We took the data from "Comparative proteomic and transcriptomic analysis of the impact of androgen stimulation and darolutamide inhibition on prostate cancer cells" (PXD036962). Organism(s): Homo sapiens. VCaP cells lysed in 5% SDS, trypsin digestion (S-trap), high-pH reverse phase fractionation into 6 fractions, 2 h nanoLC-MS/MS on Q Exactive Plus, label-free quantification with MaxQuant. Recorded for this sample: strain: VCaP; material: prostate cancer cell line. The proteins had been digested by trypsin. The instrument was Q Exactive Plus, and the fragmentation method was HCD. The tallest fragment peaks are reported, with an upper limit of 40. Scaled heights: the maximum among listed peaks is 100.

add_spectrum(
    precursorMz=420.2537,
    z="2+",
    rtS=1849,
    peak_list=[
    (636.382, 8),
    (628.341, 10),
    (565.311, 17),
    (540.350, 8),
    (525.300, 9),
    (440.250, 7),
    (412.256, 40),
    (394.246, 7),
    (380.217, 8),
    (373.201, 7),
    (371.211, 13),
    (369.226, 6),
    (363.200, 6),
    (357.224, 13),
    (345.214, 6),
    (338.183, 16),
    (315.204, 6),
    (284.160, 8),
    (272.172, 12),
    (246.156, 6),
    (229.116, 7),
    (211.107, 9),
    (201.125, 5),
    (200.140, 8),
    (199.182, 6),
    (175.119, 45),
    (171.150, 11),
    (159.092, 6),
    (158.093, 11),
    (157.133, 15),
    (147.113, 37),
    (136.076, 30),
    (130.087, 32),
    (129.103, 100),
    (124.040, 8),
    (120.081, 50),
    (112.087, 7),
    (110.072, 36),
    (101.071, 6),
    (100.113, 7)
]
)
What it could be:
#1 KVEAPPAK (prob. 45%)
#2 KEAVPPAK (prob. 15%)
More than one sequence is compatible with the scan.
Precursor neutral mass: 838.493 Da
Fragment matches for the leading candidate: 129.103: y1-H2O, 130.087: y1-NH3, 147.113: y1, 200.140: y2-H2O, 201.125: y2-NH3, 315.204: y3, 394.246: y4-H2O, 412.256: y4, 525.300: b5